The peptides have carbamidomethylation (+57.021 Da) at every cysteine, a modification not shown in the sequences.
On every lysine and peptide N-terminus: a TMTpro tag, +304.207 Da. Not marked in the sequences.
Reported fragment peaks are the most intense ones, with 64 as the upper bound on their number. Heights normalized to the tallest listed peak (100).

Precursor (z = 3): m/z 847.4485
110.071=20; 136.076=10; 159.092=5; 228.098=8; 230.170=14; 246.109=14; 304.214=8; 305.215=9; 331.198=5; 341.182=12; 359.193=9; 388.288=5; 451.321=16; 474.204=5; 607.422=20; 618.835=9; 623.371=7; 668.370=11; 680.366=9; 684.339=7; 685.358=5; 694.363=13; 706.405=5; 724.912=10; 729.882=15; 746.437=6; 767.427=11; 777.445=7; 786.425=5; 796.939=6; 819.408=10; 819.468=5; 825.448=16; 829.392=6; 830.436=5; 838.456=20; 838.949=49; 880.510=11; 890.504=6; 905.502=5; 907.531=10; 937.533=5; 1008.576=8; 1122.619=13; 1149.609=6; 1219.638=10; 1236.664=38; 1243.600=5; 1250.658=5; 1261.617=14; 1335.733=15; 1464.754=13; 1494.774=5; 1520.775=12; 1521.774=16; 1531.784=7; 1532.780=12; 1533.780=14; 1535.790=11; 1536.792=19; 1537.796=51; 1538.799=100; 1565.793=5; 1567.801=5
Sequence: DVTFIGPDTHAIQAM[+15.9949]GDK
How sure: 90%
Mods: oxidation on M15; Chemical formula: C99[13C]14H180N24[15N]4O35S; Matched intensity: 18%; Cleavages seen: 10 of 17; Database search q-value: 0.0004; Species: Mus musculus; Specificity: one end was not made by the enzyme; Order not fixed by the main ion series: D1-F4, P7-D8, Q13-M15, G16-D17
Assignments: 451.321 y1 | 623.371 y3 | 767.427 b4 | 880.510 b5 | 937.533 b6 | 1149.609 b8 | 1250.658 b9 | 694.363 b10^2 | 729.882 b11^2 | 786.425 b12^2 | 706.405 y4-CH4SO | 777.445 y5-CH4SO | 905.502 y6-CH4SO | 685.358 b10-H2O^2 | 110.071 H immonium | 305.215 cleaved tag

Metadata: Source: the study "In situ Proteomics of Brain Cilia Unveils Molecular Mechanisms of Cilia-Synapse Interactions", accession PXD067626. This one is from Mus musculus. The sample: extract: streptavidin-enriched biotinylated proteins; fraction: fraction 5. Protein cleavage by trypsin. Tandem mass spectra were obtained by HCD.